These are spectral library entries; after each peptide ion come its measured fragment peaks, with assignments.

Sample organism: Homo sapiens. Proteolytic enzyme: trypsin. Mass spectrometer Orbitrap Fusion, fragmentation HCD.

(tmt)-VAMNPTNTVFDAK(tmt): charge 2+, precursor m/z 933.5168
103.723 <7>
103.728 <3>
103.779 <8>
103.783 <3>
173.149 <3>
173.453 <13>
173.463 <17>
230.170 <66> (tag ion)
248.181 <5>
301.243 <27> (a1)
329.238 <51> (b1)
372.281 <6> (a2)
376.275 <29> (y1)
400.276 <54> (b2)
414.198 <3> (int PTNT)
446.310 <6>
447.313 <100> (y2)
503.321 <7> (a3)
531.316 <47> (b3)
562.340 <20> (y3)
611.340 <3> (y9++)
617.365 <15> (a4)
644.358 <4>
645.360 <87> (b4)
709.410 <36> (y4)
742.412 <5> (b5)
808.478 <18> (y5)
843.460 <10> (b6)
876.975 <3>
902.994 <3>
909.526 <16> (y6)
911.503 <8>
915.997 <3>
924.509 <19> (precursor-H2O++)
925.003 <50> (precursor-NH3++)
929.509 <3> (a7)
957.501 <14> (b7)
1014.543 <3>
1023.571 <16> (y7)
1058.552 <14> (b8)
1124.613 <9> (y8)
1139.607 <5> (b9-H2O)
1157.616 <14> (b9)
1203.661 <5> (y9-H2O)
1220.666 <5>
1221.668 <78> (y9)
1304.692 <6> (b10)
1318.689 <6> (y10-NH3)
1321.705 <3>
1335.713 <23> (y10)
1346.678 <5>
1402.699 <4> (b11-NH3)
1419.714 <38> (b11)
1466.752 <15> (y11)
1490.758 <6> (b12)
1491.751 <6> (b12 13C)
1537.788 <29> (y12)
1548.760 <4>
1636.868 <7>
1637.851 <6>
1690.879 <5>
1707.889 <18>
1708.894 <36>
1711.901 <30>
How sure: 99%

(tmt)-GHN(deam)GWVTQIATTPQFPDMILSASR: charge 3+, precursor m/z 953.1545
149.533 <4>
149.540 <5>
149.546 <13>
149.554 <6>
149.560 <6>
149.567 <4>
173.454 <6>
173.464 <3>
175.118 <3> (y1)
185.092 <6>
226.119 <18> (int PQ)
230.113 <8> (int TQ)
230.170 <6> (tag ion)
373.187 <9> (int PQF)
377.695 <13>
391.692 <20> (b5++)
420.220 <6> (y4)
424.251 <4> (b2)
427.229 <8>
441.227 <19> (b6++)
482.746 <26> (b7-H2O++)
491.257 <9>
491.751 <12> (b7++)
500.264 <11>
533.311 <4>
539.278 <13> (b3)
541.783 <9>
546.775 <29> (b8-H2O++)
555.780 <45> (b8++)
596.300 <9> (b4)
598.325 <6>
612.323 <22> (b9++)
646.389 <3> (y6)
647.842 <9> (b10++)
681.348 <7> (y12++)
689.359 <10> (b11-H2O++)
739.883 <3> (b12-H2O++)
754.384 <6> (a5)
777.429 <20> (y7)
782.378 <19> (b5)
823.147 <3>
846.495 <3>
853.452 <5> (a6)
881.447 <29> (b6)
892.456 <5> (y8)
964.484 <11> (b7-H2O)
982.495 <13> (b7)
989.509 <51> (y9)
1092.533 <4> (b8-H2O)
1110.553 <20> (b8)
1136.576 <23> (y10)
1223.637 <11> (b9)
1247.616 <3> (y11-NH3)
1264.635 <6> (y11)
1294.674 <10> (b10)
1344.670 <4> (y12-NH3)
1361.688 <100> (y12)
1377.711 <4> (b11-H2O)
1395.718 <4> (b11)
1418.714 <3>
1462.738 <11> (y13)
1478.759 <5> (b12-H2O)
1563.782 <13> (y14)
1634.824 <12> (y15)
How sure: 99%

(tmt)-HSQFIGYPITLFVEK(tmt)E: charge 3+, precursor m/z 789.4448
120.081 <13> (immonium F)
136.076 <25> (immonium Y)
173.460 <12>
183.149 <17> (int PI-CO)
187.144 <4> (int IT-CO)
211.144 <10> (int PI)
215.139 <6> (int IT)
219.149 <4>
230.170 <19> (tag ion)
233.164 <3>
277.666 <4>
282.658 <4> (b3-H2O++)
291.663 <12> (b3++)
294.181 <39> (int PIT-H2O)
312.191 <19> (int PIT)
351.200 <11>
365.197 <19> (b4++)
367.228 <6> (b1)
376.276 <7>
407.265 <3>
407.742 <9>
416.261 <3>
421.739 <6> (b5++)
429.739 <11>
450.250 <52> (b6++)
454.261 <3> (b2)
479.274 <9>
487.308 <5> (y2-H2O)
505.318 <29> (y2)
517.784 <16>
531.782 <18> (b7++)
544.366 <17>
580.309 <7> (b8++)
582.320 <17> (b3)
586.375 <3> (int VEK(tmt))
616.354 <6> (y3-H2O)
634.361 <54> (y3)
636.851 <3> (b9++)
637.353 <4> (b9++ 13C)
678.369 <12> (b10-H2O++)
687.374 <3> (b10++)
701.395 <6> (a4)
726.470 <6>
729.389 <28> (b4)
733.430 <58> (y4)
734.913 <3> (b11-H2O++)
749.440 <16>
759.400 <8>
842.472 <22> (b5)
858.471 <7> (b13-NH3++)
880.498 <62> (y5)
899.494 <58> (b6)
947.575 <4>
957.539 <6>
993.583 <23> (y6)
1031.543 <4>
1034.562 <25> (a7)
1061.550 <3>
1062.557 <100> (b7)
1094.629 <32> (y7)
1207.713 <6> (y8)
1272.685 <6> (b9)
1304.766 <21> (y9)
1355.729 <3> (b10-H2O)
How sure: 99%

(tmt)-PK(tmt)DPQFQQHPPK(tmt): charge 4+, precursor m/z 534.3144
101.071 <7> (immonium Q)
110.071 <49> (immonium H)
120.081 <5> (immonium F)
136.076 <6>
173.460 <11>
175.119 <4>
230.170 <22> (tag ion)
232.140 <4>
237.168 <10> (y2++)
248.181 <16>
285.694 <61> (y3++)
327.196 <42>
354.224 <4> (y4++)
367.229 <15>
376.276 <34> (y1)
399.755 <7>
400.257 <100> (b3++)
457.297 <4>
469.758 <4>
473.329 <67> (y2)
484.767 <8>
512.814 <21> (b5++)
512.961 <10>
520.931 <7>
522.294 <7> (b9+++)
529.588 <6>
530.060 <6> (precursor-NH3++++)
530.311 <4> (precursor-NH3++++ 13C)
570.382 <79> (y3)
572.344 <5>
586.348 <14> (b6++)
622.409 <4>
629.307 <5> (int PQFQQ)
636.320 <8>
636.377 <7>
642.383 <5>
644.392 <4>
649.878 <5>
650.378 <40> (b7++)
655.822 <4>
658.891 <11>
659.708 <12>
660.376 <11>
668.373 <34> (y9++)
674.406 <5>
700.413 <15>
705.899 <5> (b8-NH3++)
707.445 <6> (y4)
713.903 <6>
714.407 <77> (b8++)
718.362 <4>
721.960 <11>
722.460 <23>
738.368 <5>
760.933 <5>
766.361 <8> (int PQFQQH)
768.939 <13>
782.935 <16> (b9++)
799.509 <14> (b3)
831.397 <4>
832.397 <5>
951.462 <21>
969.459 <4>
1427.806 <4> (b8)
How sure: 99%

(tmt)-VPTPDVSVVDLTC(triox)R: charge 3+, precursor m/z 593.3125
120.081 <10>
159.113 <11> (int VS-CO)
173.454 <6>
173.463 <5>
175.119 <71> (y1)
187.108 <9> (int VS)
204.044 <5>
213.087 <23> (int PD)
228.061 <5>
230.170 <18> (tag ion)
301.243 <9> (a1)
312.155 <5> (int PDV)
319.071 <8>
326.113 <53> (y2)
329.238 <37> (b1)
345.188 <5>
355.069 <9>
361.207 <7>
376.276 <33>
381.177 <15>
427.160 <45> (y3)
454.258 <13>
463.265 <8>
472.297 <5>
483.314 <6>
487.260 <5>
489.360 <18>
491.330 <12>
499.344 <4> (a3)
507.316 <6>
509.328 <10> (b3-H2O)
527.339 <71> (b3)
540.245 <25> (y4)
548.845 <4>
620.347 <5>
636.430 <10>
637.262 <8> (y5-H2O)
655.272 <35> (y5)
661.927 <5>
672.370 <6>
688.373 <8>
699.882 <4>
706.398 <8>
717.453 <10>
718.460 <14>
719.461 <15>
736.330 <5> (y6-H2O)
738.417 <6>
739.420 <100> (b5)
750.472 <12>
754.340 <33> (y6)
775.491 <5>
798.494 <9>
811.011 <8>
811.510 <20>
813.013 <18>
838.489 <12> (b6)
853.414 <6> (y7)
907.510 <48> (b7-H2O)
917.443 <35>
925.520 <23> (b7)
940.436 <6> (y8)
1024.590 <7> (b8)
1144.568 <7>
How sure: 90%